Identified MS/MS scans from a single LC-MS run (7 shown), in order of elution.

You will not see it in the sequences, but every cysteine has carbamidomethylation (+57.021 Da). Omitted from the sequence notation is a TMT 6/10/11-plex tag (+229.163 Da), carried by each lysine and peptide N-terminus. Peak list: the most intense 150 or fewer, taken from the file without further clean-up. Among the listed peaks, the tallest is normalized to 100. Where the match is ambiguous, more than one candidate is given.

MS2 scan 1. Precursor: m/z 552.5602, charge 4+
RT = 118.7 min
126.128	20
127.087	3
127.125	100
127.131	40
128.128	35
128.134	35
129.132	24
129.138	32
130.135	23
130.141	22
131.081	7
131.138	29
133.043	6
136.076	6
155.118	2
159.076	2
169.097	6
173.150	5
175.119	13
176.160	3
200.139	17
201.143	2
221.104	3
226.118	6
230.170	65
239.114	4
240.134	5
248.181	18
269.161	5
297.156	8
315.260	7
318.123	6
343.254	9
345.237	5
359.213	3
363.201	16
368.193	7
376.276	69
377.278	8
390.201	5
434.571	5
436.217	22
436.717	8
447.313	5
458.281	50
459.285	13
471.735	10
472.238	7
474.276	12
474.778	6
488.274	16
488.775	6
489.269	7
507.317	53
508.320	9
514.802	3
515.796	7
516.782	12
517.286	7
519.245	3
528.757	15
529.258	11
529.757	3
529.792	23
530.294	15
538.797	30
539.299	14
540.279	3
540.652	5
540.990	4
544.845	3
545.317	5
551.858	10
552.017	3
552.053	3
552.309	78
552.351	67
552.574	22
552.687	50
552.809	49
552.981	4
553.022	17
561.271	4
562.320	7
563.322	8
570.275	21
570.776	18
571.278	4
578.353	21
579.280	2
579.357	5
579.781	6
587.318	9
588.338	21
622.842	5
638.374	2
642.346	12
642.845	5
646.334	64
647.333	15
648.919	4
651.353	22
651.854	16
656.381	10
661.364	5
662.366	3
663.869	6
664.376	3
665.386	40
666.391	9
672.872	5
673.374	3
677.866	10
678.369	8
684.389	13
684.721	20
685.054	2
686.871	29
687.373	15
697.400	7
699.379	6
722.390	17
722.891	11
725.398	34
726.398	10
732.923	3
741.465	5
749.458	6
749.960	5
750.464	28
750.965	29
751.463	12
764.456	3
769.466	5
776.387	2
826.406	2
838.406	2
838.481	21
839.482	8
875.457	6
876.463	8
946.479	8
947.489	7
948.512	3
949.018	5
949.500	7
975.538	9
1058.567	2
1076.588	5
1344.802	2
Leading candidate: CVVHIHTPAGAAVSAMK
ID confidence: 99%
Chemical formula: C91[13C]8H165N25[15N]2O25S2
Explained intensity: 52%
Protein match: Alpha-adducin (ADD1, P35611)
Residues whose order the peaks leave open: none
Fragment matches: {"126.13": "reporter", "127.13": "reporter", "127.13": "reporter", "128.13": "reporter", "128.13": "reporter", "129.13": "reporter", "129.14": "reporter", "130.14": "reporter", "130.14": "reporter", "131.08": "internal SA-CO", "131.14": "reporter", "133.04": "imm(C(cam))", "159.08": "internal SA", "169.10": "internal PA", "221.10": "internal HT-H2O", "226.12": "internal PAG", "230.17": "tag ion", "239.11": "internal HT", "297.16": "internal PAGA", "363.20": "b4^2", "368.19": "internal PAGAA", "376.28": "y1", "377.28": "y1 13C", "390.20": "b1", "434.57": "b10^3", "488.27": "b6^2", "488.78": "b6^2 13C", "489.27": "b2", "507.32": "y2", "508.32": "y2 13C", "529.79": "b7-H2O^2", "530.29": "b7-H2O^2 13C", "538.80": "b7^2", "539.30": "b7^2 13C", "578.35": "y3", "579.36": "y3 13C", "587.32": "b8^2", "588.34": "b3", "622.84": "b9^2", "642.35": "b10-H2O^2", "642.85": "b10-H2O^2 13C", "651.35": "b10^2", "651.85": "b10^2 13C", "665.39": "y4", "666.39": "y4 13C", "677.87": "b11-H2O^2", "678.37": "b11-H2O^2 13C", "686.87": "b11^2", "687.37": "b11^2 13C", "697.40": "a4", "722.39": "b12^2", "722.89": "b12^2 13C", "725.40": "b4", "726.40": "b4 13C", "764.46": "y5", "838.48": "b5", "839.48": "b5 13C", "975.54": "b6", "1076.59": "b7"}

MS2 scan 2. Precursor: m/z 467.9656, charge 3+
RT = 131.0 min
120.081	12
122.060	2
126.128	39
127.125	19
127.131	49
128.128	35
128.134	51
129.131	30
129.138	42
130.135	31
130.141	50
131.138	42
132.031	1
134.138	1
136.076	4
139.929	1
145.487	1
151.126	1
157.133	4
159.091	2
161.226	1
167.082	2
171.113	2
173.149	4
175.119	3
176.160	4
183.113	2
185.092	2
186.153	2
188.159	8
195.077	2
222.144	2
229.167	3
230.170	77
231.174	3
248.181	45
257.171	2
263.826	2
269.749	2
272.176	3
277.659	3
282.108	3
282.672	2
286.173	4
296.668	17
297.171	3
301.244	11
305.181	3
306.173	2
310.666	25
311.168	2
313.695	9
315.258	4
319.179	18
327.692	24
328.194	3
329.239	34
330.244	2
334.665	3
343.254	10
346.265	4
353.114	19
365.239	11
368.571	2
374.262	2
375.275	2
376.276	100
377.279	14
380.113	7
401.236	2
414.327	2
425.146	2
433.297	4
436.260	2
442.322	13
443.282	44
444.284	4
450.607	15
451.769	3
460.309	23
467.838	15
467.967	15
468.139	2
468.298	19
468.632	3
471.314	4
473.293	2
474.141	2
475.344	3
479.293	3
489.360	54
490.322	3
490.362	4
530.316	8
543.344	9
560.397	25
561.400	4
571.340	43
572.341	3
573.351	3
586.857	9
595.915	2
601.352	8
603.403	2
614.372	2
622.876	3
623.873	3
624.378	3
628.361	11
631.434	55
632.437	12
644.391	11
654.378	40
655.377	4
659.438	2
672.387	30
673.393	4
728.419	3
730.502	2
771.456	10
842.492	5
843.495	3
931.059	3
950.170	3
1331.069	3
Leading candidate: VNQTVAALK
ID confidence: 99%
Chemical formula: C57[13C]8H114N14[15N]2O17
Explained intensity: 69%
Protein match: Ribonuclease H2 subunit B (RNASEH2B, Q5TBB1)
Residues whose order the peaks leave open: none
Fragment matches: {"126.13": "reporter", "127.13": "reporter", "127.13": "reporter", "128.13": "reporter", "128.13": "reporter", "129.13": "reporter", "129.14": "reporter", "130.14": "reporter", "130.14": "reporter", "131.14": "reporter", "171.11": "internal VA", "230.17": "tag ion", "231.17": "tag ion 13C", "301.24": "a1", "329.24": "b1", "330.24": "b1 13C", "376.28": "y1", "377.28": "y1 13C", "443.28": "b2", "444.28": "b2 13C", "467.97": "prec^3", "468.30": "prec^3 13C", "468.63": "prec^3 13C2", "489.36": "y2", "490.36": "y2 13C", "543.34": "a3", "560.40": "y3", "561.40": "y3 13C", "571.34": "b3", "572.34": "b3 13C", "631.43": "y4", "632.44": "y4 13C", "644.39": "a4", "654.38": "b4-H2O", "655.38": "b4-H2O 13C", "672.39": "b4", "673.39": "b4 13C", "730.50": "y5", "771.46": "b5", "842.49": "b6", "843.50": "b6 13C"}

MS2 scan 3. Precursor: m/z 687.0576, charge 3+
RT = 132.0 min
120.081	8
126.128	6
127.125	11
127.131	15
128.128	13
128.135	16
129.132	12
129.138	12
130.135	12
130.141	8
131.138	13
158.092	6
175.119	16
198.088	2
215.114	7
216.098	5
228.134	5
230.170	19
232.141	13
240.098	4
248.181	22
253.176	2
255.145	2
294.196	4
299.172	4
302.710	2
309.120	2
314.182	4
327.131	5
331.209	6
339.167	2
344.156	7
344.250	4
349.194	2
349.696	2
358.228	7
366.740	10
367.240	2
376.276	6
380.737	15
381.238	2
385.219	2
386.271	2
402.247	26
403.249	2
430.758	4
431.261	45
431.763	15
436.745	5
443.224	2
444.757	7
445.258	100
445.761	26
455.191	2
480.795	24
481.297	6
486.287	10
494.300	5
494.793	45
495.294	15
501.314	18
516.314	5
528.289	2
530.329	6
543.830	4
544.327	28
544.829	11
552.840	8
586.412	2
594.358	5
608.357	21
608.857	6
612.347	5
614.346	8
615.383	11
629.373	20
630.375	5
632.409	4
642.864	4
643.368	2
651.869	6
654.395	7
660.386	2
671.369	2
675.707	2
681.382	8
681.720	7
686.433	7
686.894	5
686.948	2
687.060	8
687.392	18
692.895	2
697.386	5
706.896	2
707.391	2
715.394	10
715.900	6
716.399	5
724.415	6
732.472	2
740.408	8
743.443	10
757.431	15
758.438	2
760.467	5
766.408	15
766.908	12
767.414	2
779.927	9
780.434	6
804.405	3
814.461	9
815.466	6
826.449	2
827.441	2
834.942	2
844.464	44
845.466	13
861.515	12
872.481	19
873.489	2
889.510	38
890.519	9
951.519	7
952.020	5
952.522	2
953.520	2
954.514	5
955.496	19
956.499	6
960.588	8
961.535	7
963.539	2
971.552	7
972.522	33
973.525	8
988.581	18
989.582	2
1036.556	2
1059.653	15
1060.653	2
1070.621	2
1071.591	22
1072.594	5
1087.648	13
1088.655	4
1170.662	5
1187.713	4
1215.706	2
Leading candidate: RFVQEVVQSQQVAVGR
ID confidence: 99%
Chemical formula: C87[13C]4H152N27[15N]O26
Explained intensity: 74%
Protein match: Rho guanine nucleotide exchange factor 1 (ARHGEF1, Q92888)
Residues whose order the peaks leave open: F2-V3
Fragment matches: {"120.08": "imm(F)", "126.13": "reporter", "127.13": "reporter", "127.13": "reporter", "128.13": "reporter", "128.14": "reporter", "129.13": "reporter", "129.14": "reporter", "130.14": "reporter", "130.14": "reporter", "131.14": "reporter", "158.09": "y1-NH3", "175.12": "y1", "198.09": "internal QS-H2O", "215.11": "y2-NH3", "216.10": "internal QS", "228.13": "internal VQ", "230.17": "tag ion", "232.14": "y2", "299.17": "internal QVA", "314.18": "y3-NH3", "331.21": "y3", "344.16": "internal QSQ", "380.74": "b4^2", "381.24": "b4^2 13C", "385.22": "y4-NH3", "386.27": "b1", "402.25": "y4", "403.25": "y4 13C", "436.75": "b5-NH3^2", "443.22": "internal VQSQ", "445.26": "b5^2", "445.76": "b5^2 13C", "494.79": "b6^2", "495.29": "b6^2 13C", "501.31": "y5", "516.31": "b2-NH3", "544.33": "b7^2", "544.83": "b7^2 13C", "608.36": "b8^2", "608.86": "b8^2 13C", "612.35": "y6-NH3", "615.38": "b3-NH3", "629.37": "y6", "630.38": "y6 13C", "632.41": "b3", "642.86": "b9-H2O^2", "643.37": "b9-H2O^2 13C", "651.87": "b9^2", "681.38": "prec-NH3^3", "681.72": "prec-NH3^3 13C", "687.06": "prec^3", "687.39": "prec^3 13C", "706.90": "b10-H2O^2", "707.39": "b10-NH3^2", "732.47": "a4", "740.41": "y7-NH3", "743.44": "b4-NH3", "757.43": "y7", "758.44": "y7 13C", "760.47": "b4", "779.93": "b11^2", "780.43": "b11^2 13C", "826.45": "y8-H2O", "827.44": "y8-NH3", "844.46": "y8", "845.47": "y8 13C", "861.52": "a5", "872.48": "b5-NH3", "873.49": "b5-NH3 13C", "889.51": "b5", "890.52": "b5 13C", "954.51": "y9-H2O", "955.50": "y9-NH3", "956.50": "y9-NH3 13C", "960.59": "a6", "971.55": "b6-NH3", "972.52": "y9", "973.53": "y9 13C", "988.58": "b6", "989.58": "b6 13C", "1059.65": "a7", "1060.65": "a7 13C", "1070.62": "b7-NH3", "1071.59": "y10", "1072.59": "y10 13C", "1087.65": "b7", "1088.66": "b7 13C", "1170.66": "y11", "1187.71": "a8", "1215.71": "b8"}

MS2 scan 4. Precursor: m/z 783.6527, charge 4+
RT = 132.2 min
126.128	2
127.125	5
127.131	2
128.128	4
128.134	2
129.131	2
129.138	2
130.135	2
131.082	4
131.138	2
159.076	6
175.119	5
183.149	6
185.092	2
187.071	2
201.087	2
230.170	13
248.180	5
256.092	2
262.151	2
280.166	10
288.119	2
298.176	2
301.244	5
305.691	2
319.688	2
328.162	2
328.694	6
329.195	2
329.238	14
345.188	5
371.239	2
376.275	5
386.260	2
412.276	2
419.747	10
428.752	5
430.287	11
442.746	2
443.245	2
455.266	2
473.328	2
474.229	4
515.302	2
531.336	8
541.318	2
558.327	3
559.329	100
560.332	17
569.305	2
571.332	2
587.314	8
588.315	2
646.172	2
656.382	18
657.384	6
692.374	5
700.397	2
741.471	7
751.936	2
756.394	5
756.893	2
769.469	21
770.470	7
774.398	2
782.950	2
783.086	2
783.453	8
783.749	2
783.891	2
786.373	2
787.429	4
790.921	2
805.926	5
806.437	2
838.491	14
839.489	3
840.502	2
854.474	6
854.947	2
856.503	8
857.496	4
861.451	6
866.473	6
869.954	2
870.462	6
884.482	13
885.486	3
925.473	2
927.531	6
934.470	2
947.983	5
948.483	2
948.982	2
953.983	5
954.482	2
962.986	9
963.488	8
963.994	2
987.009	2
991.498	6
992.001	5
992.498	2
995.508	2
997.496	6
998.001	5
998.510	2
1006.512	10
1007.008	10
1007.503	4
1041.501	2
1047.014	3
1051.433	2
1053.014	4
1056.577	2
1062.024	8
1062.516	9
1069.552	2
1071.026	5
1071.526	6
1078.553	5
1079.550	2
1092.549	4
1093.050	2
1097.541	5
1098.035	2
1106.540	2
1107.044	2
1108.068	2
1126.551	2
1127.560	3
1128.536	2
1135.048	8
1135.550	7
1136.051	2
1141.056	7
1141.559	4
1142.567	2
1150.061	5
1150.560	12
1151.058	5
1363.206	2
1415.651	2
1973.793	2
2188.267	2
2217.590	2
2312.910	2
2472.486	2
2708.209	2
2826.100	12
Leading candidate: VTEPISAESGEQVERVNEPSILEM[Oxidation]SR
ID confidence: 90%
Chemical formula: C128[13C]4H220N35[15N]O49S
Explained intensity: 49%
Protein match: Apolipoprotein L1 (APOL1, O14791)
Residues whose order the peaks leave open: S9-E18, P19-M24
Fragment matches: {"126.13": "reporter", "127.13": "reporter", "127.13": "reporter", "128.13": "reporter", "128.13": "reporter", "129.13": "reporter", "129.14": "reporter", "130.14": "reporter", "131.08": "internal SA-CO", "131.14": "reporter", "159.08": "internal SA", "175.12": "y1", "185.09": "internal PS", "187.07": "internal GE", "201.09": "internal AE", "230.17": "tag ion", "262.15": "y2", "280.17": "internal PIS-H2O", "288.12": "internal SAE", "298.18": "internal PIS", "301.24": "a1", "329.24": "b1", "345.19": "y3-CH4SO", "412.28": "b2-H2O", "430.29": "b2", "474.23": "y4-CH4SO", "531.34": "a3", "541.32": "b3-H2O", "559.33": "b3", "560.33": "b3 13C", "587.31": "y5-CH4SO", "588.32": "y5-CH4SO 13C", "656.38": "b4", "657.38": "b4 13C", "700.40": "y6-CH4SO", "741.47": "a5", "769.47": "b5", "770.47": "b5 13C", "787.43": "y7-CH4SO", "838.49": "b6-H2O", "839.49": "b6-H2O 13C", "856.50": "b6", "884.48": "y8-CH4SO", "885.49": "y8-CH4SO 13C", "927.53": "b7", "1056.58": "b8", "1092.55": "b18^2", "1093.05": "b18^2 13C"}

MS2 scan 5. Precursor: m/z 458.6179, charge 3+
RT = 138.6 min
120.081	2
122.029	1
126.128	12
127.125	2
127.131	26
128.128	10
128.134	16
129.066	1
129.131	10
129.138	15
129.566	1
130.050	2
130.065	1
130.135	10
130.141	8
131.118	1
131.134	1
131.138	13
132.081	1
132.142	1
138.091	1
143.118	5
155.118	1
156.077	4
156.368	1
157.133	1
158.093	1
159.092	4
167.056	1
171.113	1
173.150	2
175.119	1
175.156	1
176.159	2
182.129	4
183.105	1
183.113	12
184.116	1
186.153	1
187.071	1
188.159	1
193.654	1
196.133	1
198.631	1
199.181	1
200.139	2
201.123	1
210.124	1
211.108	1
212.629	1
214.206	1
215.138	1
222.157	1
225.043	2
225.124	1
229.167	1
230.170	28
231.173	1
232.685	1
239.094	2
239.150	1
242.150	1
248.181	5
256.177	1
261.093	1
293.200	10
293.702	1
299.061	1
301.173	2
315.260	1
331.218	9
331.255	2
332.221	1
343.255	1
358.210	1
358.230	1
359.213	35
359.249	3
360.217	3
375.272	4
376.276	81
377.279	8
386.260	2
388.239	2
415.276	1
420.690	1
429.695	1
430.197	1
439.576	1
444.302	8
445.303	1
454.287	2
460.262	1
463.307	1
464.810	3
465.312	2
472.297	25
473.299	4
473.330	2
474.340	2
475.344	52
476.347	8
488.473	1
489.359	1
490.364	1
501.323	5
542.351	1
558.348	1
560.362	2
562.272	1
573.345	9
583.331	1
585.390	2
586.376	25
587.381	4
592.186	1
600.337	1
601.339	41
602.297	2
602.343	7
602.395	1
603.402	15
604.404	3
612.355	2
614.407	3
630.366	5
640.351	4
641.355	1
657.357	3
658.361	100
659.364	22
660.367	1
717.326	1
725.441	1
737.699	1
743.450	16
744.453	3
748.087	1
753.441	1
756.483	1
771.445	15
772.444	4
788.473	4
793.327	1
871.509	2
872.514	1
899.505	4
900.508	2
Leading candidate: ELEGLQVK
ID confidence: 99%
Chemical formula: C56[13C]8H110N12[15N]2O18
Explained intensity: 84%
Protein match: Alpha-taxilin (TXLNA, P40222)
Residues whose order the peaks leave open: none
Fragment matches: {"126.13": "reporter", "127.13": "reporter", "127.13": "reporter", "128.13": "reporter", "128.13": "reporter", "129.13": "reporter", "129.14": "reporter", "130.14": "reporter", "130.14": "reporter", "131.13": "reporter", "131.14": "reporter", "132.14": "reporter 13C", "143.12": "internal GL-CO", "171.11": "internal GL", "187.07": "internal EG", "230.17": "tag ion", "231.17": "tag ion 13C", "242.15": "internal LQ", "331.22": "a1", "332.22": "a1 13C", "359.21": "b1", "359.25": "y1-NH3", "360.22": "b1 13C", "376.28": "y1", "377.28": "y1 13C", "444.30": "a2", "445.30": "a2 13C", "454.29": "b2-H2O", "472.30": "b2", "473.30": "b2 13C", "475.34": "y2", "476.35": "y2 13C", "573.35": "a3", "583.33": "b3-H2O", "585.39": "y3-H2O", "586.38": "y3-NH3", "587.38": "y3-NH3 13C", "601.34": "b3", "602.34": "b3 13C", "603.40": "y3", "604.40": "y3 13C", "630.37": "a4", "640.35": "b4-H2O", "641.36": "b4-H2O 13C", "658.36": "b4", "659.36": "b4 13C", "660.37": "b4 13C2", "743.45": "a5", "744.45": "a5 13C", "753.44": "b5-H2O", "756.48": "y5-NH3", "771.45": "b5", "772.44": "b5 13C", "871.51": "a6", "872.51": "a6 13C", "899.51": "b6", "900.51": "b6 13C"}

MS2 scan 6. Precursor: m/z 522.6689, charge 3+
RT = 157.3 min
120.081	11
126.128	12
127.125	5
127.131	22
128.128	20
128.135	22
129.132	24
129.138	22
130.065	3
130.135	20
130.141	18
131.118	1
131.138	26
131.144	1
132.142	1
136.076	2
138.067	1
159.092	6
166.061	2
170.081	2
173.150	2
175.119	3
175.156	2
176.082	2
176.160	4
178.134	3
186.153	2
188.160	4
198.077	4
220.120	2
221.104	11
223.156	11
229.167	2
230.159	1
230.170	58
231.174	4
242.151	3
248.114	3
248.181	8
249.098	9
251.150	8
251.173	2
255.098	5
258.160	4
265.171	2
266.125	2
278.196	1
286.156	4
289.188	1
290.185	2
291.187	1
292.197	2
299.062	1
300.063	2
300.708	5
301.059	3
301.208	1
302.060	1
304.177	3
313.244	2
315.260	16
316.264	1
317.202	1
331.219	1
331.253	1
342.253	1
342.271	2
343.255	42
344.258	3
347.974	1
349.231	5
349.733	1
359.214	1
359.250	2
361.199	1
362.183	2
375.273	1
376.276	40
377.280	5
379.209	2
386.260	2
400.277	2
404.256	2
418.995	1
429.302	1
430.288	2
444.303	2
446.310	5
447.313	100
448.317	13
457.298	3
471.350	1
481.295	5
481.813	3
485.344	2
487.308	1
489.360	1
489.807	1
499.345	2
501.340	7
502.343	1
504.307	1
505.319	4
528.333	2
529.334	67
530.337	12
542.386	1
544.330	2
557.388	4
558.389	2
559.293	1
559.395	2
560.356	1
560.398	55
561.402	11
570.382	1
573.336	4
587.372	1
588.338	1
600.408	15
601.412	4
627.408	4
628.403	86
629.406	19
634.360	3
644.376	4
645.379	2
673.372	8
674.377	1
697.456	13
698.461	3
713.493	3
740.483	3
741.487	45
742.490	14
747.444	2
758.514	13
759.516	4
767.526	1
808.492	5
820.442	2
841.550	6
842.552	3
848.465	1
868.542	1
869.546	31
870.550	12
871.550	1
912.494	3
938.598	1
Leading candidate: IWVLQHLAK
ID confidence: 99%
Chemical formula: C70[13C]8H126N16[15N]2O15
Explained intensity: 80%
Protein match: Protein prenyltransferase alpha subunit repeat-containing protein 1 (PTAR1, Q7Z6K3)
Residues whose order the peaks leave open: none
Fragment matches: {"126.13": "reporter", "127.13": "reporter", "127.13": "reporter", "128.13": "reporter", "128.14": "reporter", "129.13": "reporter", "129.14": "reporter", "130.14": "reporter", "130.14": "reporter", "131.14": "reporter", "131.14": "reporter", "132.14": "reporter 13C", "159.09": "imm(W)", "223.16": "internal HL-CO", "230.17": "tag ion", "231.17": "tag ion 13C", "242.15": "internal LQ", "251.15": "internal HL", "258.16": "internal WV-CO", "266.13": "internal QH", "286.16": "internal WV", "315.26": "a1", "316.26": "a1 13C", "343.26": "b1", "344.26": "b1 13C", "349.23": "y4^2", "349.73": "y4^2 13C", "359.25": "y1-NH3", "376.28": "y1", "377.28": "y1 13C", "379.21": "internal LQH", "429.30": "y2-H2O", "430.29": "y2-NH3", "447.31": "y2", "448.32": "y2 13C", "501.34": "a2", "502.34": "a2 13C", "529.33": "b2", "530.34": "b2 13C", "542.39": "y3-H2O", "560.40": "y3", "561.40": "y3 13C", "600.41": "a3", "601.41": "a3 13C", "628.40": "b3", "629.41": "b3 13C", "697.46": "y4", "698.46": "y4 13C", "713.49": "a4", "741.49": "b4", "742.49": "b4 13C", "808.49": "y5-NH3", "841.55": "a5", "842.55": "a5 13C", "869.55": "b5", "870.55": "b5 13C", "871.55": "b5 13C2", "938.60": "y6"}

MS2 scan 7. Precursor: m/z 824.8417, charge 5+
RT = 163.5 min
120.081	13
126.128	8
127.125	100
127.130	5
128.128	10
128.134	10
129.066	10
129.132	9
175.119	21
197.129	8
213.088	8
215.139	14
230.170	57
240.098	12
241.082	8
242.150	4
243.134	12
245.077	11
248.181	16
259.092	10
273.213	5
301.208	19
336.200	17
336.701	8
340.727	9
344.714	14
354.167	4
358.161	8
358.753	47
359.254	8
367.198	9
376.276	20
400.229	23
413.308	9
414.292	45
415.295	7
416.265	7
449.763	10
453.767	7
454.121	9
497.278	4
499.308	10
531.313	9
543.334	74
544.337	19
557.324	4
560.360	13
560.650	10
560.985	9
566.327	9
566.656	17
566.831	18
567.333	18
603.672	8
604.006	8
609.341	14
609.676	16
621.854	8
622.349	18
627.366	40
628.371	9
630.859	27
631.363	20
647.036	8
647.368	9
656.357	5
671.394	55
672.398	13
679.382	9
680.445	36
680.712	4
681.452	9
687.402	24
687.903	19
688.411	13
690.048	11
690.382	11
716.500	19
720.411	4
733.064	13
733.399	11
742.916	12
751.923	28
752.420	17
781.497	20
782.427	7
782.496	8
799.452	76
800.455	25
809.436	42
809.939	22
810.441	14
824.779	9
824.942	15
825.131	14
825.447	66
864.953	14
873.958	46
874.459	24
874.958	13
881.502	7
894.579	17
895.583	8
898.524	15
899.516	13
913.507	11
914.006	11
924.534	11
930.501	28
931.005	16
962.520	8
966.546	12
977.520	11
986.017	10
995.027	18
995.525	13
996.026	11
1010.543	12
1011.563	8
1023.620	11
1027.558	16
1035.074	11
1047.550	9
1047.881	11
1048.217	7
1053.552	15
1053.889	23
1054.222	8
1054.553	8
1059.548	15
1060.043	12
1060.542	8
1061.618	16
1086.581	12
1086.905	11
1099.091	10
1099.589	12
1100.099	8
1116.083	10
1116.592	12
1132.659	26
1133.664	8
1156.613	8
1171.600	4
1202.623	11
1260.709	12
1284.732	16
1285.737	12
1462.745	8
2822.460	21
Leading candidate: ALEQQVEEM[Oxidation]KTQLEELEDELQATEDAKLR
ID confidence: 90%
Chemical formula: C167[13C]12H298N41[15N]3O63S
Explained intensity: 59%
Protein match: Myosin-9 (MYH9, P35579)
Residues whose order the peaks leave open: M9-Q12, T23-E24, A26-L28
Fragment matches: {"126.13": "reporter", "127.13": "reporter", "127.13": "reporter", "128.13": "reporter", "128.13": "reporter", "129.13": "reporter", "175.12": "y1", "215.14": "internal LE-CO", "230.17": "tag ion", "241.08": "internal EE-H2O", "242.15": "internal QL", "243.13": "internal LE", "245.08": "internal ED", "259.09": "internal EE", "273.21": "a1", "301.21": "b1", "358.16": "internal VEE", "358.75": "y4^2", "359.25": "y4^2 13C", "414.29": "b2", "415.30": "b2 13C", "416.27": "y5^2", "531.31": "y7^2", "543.33": "b3", "544.34": "b3 13C", "566.83": "y8^2", "567.33": "y8^2 13C", "621.85": "y9-H2O^2", "622.35": "y9-NH3^2", "630.86": "y9^2", "631.36": "y9^2 13C", "671.39": "b4", "672.40": "b4 13C", "687.40": "y10^2", "687.90": "y10^2 13C", "688.41": "y10^2 13C2", "716.50": "y4", "742.92": "y11-H2O^2", "751.92": "y11^2", "752.42": "y11^2 13C", "782.43": "b5-NH3", "799.45": "b5", "800.46": "b5 13C", "809.44": "y12^2", "809.94": "y12^2 13C", "810.44": "y12^2 13C2", "864.95": "y13-H2O^2", "873.96": "y13^2", "874.46": "y13^2 13C", "874.96": "y13^2 13C2", "881.50": "b6-NH3", "898.52": "b6", "930.50": "y14^2", "931.01": "y14^2 13C", "986.02": "y15-H2O^2", "995.03": "y15^2", "995.53": "y15^2 13C", "996.03": "y15^2 13C2", "1010.54": "b7-NH3", "1027.56": "b7", "1059.55": "y16^2", "1060.04": "y16^2 13C", "1060.54": "y16^2 13C2", "1061.62": "y7", "1116.08": "y17^2", "1116.59": "y17^2 13C", "1132.66": "y8", "1133.66": "y8 13C", "1156.61": "b8", "1171.60": "y18-NH3^2", "1260.71": "y9"}

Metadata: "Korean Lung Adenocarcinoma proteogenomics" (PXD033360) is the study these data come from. The sample under study is from Homo sapiens. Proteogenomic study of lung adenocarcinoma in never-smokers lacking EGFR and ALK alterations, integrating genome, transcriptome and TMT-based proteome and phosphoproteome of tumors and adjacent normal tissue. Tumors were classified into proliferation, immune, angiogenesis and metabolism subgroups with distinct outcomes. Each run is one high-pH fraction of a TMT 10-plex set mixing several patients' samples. Conditions of this sample: material: lung tissue; clinical group: never-smoker lung adenocarcinoma without EGFR or ALK alteration; extract: tryptic peptides, high-pH reversed-phase fraction, global proteome; fraction: 15. Protease for the digest: trypsin. Recorded with HCD fragmentation (instrument: Q Exactive).